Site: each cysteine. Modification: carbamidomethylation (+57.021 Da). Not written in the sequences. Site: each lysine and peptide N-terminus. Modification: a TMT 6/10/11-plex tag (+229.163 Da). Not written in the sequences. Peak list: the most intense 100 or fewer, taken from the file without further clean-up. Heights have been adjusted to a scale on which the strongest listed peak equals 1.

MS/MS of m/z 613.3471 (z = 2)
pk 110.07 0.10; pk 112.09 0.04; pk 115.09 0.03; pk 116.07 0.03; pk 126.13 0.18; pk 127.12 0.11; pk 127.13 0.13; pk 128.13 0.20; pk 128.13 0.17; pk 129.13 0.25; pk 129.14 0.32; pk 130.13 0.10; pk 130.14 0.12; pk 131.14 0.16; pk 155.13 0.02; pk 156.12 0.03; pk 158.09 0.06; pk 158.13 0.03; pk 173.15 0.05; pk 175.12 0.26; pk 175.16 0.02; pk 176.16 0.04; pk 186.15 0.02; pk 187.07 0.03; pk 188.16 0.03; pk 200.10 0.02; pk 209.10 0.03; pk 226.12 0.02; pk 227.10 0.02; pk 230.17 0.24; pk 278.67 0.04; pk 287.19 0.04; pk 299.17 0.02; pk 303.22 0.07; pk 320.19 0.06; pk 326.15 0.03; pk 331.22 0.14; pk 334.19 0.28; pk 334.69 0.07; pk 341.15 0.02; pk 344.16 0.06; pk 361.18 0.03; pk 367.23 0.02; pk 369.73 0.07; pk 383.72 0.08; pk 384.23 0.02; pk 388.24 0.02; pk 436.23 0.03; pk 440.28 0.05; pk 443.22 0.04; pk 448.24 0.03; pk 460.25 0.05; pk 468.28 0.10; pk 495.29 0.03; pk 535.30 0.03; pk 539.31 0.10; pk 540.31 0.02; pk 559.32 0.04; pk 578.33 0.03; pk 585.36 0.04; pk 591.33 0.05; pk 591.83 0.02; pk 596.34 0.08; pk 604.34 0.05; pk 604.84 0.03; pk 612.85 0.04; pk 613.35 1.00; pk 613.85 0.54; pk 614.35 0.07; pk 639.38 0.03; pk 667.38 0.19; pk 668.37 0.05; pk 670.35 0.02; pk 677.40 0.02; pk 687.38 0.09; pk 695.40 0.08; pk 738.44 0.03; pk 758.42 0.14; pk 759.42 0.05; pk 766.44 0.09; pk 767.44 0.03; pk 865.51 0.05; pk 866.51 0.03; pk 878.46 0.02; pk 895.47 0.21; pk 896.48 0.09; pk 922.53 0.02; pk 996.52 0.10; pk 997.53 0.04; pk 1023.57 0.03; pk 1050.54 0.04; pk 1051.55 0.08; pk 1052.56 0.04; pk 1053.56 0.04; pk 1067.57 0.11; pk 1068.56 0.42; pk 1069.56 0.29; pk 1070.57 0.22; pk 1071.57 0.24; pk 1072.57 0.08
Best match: THAQVVGER (near certain)
Mods: only the fixed ones | Matched intensity: 70% | Source protein: Retinol-binding protein 3 (RBP3, P10745) | Location: 1124-1132 | Cleavage: one end was not made by the enzyme
Explained peaks:
175.12  y1
361.18  y3
460.25  y4
559.32  y5
687.38  y6
758.42  y7
895.47  y8
448.24  y8^2
331.22  b1
468.28  b2
539.31  b3
667.38  b4
334.19  b4^2
766.44  b5
383.72  b5^2
865.51  b6
922.53  b7
158.09  y1-17
344.16  y3-17
443.22  y4-17
670.35  y6-17
303.22  a1
440.28  a2
639.38  a4
738.44  a5
604.34  prec-18^2
613.35  prec^2
187.07  int(GE)
200.10  int(AQ)
209.10  int(HA)
299.17  int(AQV)
384.23  int(QVVG)
436.23  int(HAQV)
110.07  immonium H
112.09  immonium R-17
230.17  cleaved tag
126.13  reporter ion
127.12  reporter ion
127.13  reporter ion
128.13  reporter ion
128.13  reporter ion
129.13  reporter ion
129.14  reporter ion
130.13  reporter ion
130.14  reporter ion
131.14  reporter ion
334.69  b4^2 isotope
540.31  b3 isotope
604.84  prec-18^2 isotope
613.85  prec^2 isotope
614.35  prec^2 2nd isotope
668.37  b4 isotope
759.42  y7 isotope
767.44  b5 isotope
866.51  b6 isotope
896.48  y8 isotope

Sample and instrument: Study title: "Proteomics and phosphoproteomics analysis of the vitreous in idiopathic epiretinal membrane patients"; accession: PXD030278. Sample source (organism): Homo sapiens. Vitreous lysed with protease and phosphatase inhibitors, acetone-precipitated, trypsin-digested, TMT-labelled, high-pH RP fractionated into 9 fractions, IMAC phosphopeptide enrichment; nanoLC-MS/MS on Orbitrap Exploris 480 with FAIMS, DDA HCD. Conditions of this sample: material: vitreous humor. Protein digestion was performed with trypsin. Which instrument and fragmentation? Orbitrap Exploris 480 and HCD.